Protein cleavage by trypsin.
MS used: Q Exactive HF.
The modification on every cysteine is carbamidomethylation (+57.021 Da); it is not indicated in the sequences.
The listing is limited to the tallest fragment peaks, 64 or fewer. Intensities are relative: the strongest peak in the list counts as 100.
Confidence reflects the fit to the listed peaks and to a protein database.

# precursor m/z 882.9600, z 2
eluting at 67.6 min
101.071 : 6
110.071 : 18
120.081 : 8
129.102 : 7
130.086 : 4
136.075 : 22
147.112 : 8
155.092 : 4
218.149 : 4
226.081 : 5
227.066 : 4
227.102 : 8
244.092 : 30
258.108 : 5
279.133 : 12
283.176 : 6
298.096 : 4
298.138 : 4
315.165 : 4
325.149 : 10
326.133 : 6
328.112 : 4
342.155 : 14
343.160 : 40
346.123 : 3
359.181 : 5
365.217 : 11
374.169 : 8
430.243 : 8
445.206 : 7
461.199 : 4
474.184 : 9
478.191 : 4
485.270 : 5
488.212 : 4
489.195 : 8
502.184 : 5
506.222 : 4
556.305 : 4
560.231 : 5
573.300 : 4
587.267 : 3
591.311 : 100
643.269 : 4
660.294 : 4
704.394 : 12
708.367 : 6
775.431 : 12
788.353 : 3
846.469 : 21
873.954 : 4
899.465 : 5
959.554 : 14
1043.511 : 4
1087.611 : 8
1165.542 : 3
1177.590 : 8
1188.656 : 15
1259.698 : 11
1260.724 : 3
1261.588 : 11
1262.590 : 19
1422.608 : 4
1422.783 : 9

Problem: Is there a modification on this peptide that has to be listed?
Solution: No, none.

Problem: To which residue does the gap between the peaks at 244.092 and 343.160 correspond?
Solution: gap=99.068; residue=valine (V); residue mass=99.068

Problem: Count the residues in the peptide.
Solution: Number of residues: 16.

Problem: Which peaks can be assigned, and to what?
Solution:
147.112: y1
218.149: y2
365.217: y3
591.311: y5
704.394: y6
775.431: y7
846.469: y8
959.554: y9
1087.611: y10
1188.656: y11
1259.698: y12
244.092: b2
343.160: b3
506.222: b4
129.102: y1-H2O
130.086: y1-NH3
573.300: y5-H2O
226.081: b2-H2O
227.066: b2-NH3
325.149: b3-H2O
326.133: b3-NH3
488.212: b4-H2O
489.195: b4-NH3
560.231: b5-NH3
660.294: b6-H2O
788.353: b7-H2O
1043.511: b10-H2O
101.071: a1
315.165: a3
873.954: prec-H2O^2
227.102: internal PE
374.169: internal PEF
445.206: internal PEFA
120.081: imm F
136.075: imm Y

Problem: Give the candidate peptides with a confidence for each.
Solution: QDVYATQLAAIPEFAK 99%

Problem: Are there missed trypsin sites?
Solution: No.

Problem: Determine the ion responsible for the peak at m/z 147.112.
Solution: What appears at m/z 147.112 is y1, namely the last residue (K), charge 1+.